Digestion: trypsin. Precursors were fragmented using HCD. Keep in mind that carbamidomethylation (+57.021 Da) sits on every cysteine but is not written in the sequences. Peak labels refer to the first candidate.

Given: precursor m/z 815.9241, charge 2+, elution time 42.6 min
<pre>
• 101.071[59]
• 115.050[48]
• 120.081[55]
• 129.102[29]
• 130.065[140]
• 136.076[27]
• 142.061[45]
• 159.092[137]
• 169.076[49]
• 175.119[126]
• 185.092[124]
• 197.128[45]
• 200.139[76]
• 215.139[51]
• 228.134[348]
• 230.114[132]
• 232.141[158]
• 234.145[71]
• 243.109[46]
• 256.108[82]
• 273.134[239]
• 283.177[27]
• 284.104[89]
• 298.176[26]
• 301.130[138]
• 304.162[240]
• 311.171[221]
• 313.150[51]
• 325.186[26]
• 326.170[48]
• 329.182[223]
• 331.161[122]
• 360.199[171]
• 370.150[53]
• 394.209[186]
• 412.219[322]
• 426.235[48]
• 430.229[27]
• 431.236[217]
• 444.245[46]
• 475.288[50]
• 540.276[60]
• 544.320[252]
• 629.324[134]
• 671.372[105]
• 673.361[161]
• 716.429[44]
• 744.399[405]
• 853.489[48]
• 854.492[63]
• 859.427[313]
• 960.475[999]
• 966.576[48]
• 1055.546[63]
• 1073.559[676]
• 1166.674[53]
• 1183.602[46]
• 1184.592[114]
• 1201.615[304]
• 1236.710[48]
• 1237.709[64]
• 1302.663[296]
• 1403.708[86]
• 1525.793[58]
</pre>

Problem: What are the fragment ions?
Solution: 175.119 is y1 +R; 232.141 is y2 +G; 360.199 is y3 +Q; 431.236 is y4 +A; 544.320 is y5 +L; 673.361 is y6 +E; 744.399 is y7 +A; 859.427 is y8 +D; 960.475 is y9 +T; 1073.559 is y10 +L; 1201.615 is y11 +Q; 1302.663 is y12 +T; 1403.708 is y13 +T; 115.050 is b1 +(+43.01)-A; 228.134 is b2 +L; 329.182 is b3 +T; 430.229 is b4 +T; 671.372 is b6 +QL; 1055.546 is y10-H2O; 1184.592 is y11-NH3; 311.171 is b3-H2O; 412.219 is b4-H2O; 540.276 is b5-H2O; 200.139 is a2; 197.128 is int(LT-H2O); 215.139 is int(LT); 230.114 is int(TQ); 313.150 is int(TTQ-H2O); 331.161 is int(TTQ); 444.245 is int(LTTQ); 101.071 is Q immonium

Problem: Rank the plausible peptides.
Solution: (+43.01)-ALTTQLTDAELAQGR [strong]

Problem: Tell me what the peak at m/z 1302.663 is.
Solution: Assignment for m/z 1302.663: y12, i.e. the last 12 residues (TQLTDAELAQGR), charge 1+.

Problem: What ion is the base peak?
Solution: Ion y9 is the peak at m/z 960.475: the last 9 residues (TDAELAQGR), charge 1+.

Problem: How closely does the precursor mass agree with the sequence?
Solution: The m/z calculates to 815.9234, so the error is +0.9 ppm.

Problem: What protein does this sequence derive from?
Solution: NAD-dependent malic enzyme, mitochondrial (Me2, Q99KE1), residues 497 to 511.